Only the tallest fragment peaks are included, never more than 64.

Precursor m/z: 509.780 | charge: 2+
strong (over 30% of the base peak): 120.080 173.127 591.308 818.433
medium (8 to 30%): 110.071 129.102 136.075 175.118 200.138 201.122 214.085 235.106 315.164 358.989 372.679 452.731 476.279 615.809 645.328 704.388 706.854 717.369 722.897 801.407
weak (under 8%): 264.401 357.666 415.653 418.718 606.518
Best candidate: SLNLDSTLR
Match confidence: 99%
Runners-up: none
Modifications: none
Chemical formula: C42H75N13O16
Calculated mass: 1017.5455 Da
Backbone bonds with an ion: 5 of 8
Observed mass: 1017.545 Da
Order taken from the database: S1-L2, S6-L8
Matched peaks: y1 175.118, y4 476.279, y5 591.308, y6 704.388, y7 818.433, b2 201.122, b3 315.164, y7-NH3 801.407, a2 173.127

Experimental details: Enzyme used for proteolysis: trypsin. Acquired on Orbitrap Fusion Lumos with HCD.